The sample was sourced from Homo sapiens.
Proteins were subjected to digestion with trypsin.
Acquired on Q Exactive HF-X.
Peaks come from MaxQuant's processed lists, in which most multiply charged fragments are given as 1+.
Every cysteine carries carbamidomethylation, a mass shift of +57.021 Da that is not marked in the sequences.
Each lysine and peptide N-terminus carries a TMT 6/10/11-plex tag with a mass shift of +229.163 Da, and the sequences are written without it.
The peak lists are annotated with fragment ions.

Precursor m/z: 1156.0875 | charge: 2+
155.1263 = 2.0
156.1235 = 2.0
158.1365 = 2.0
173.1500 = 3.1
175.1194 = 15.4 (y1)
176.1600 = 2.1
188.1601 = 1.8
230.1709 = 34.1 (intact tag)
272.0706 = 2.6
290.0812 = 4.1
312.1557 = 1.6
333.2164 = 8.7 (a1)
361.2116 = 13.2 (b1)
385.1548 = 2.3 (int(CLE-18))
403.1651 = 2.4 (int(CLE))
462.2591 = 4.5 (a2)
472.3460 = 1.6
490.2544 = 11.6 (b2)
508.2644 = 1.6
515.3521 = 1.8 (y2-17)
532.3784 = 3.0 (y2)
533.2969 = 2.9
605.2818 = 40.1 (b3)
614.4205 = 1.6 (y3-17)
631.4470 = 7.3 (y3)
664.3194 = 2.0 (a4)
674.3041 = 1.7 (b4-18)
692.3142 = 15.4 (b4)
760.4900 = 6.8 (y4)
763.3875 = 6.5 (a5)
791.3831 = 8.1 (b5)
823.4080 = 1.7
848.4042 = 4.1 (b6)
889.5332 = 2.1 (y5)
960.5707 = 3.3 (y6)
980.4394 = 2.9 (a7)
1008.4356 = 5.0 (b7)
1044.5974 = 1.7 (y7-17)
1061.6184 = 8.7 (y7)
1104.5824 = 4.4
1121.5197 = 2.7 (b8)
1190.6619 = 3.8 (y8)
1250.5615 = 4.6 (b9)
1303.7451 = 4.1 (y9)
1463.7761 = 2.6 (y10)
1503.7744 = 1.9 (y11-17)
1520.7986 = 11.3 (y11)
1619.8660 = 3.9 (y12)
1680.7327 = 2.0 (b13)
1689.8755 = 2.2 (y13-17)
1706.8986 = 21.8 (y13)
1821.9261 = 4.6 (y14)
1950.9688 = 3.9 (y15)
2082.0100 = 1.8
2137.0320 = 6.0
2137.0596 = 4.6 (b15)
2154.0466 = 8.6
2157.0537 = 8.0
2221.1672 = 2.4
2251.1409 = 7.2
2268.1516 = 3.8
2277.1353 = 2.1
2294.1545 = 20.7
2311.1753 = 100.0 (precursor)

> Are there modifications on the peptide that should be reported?
No, none.

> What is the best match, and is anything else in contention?
MEDSVGCLETAEEVKR
Confidence: almost certain, 99%

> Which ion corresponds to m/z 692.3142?
The annotation at m/z 692.3142 is b4, which stands for the first 4 residues (MEDS), charge 1+.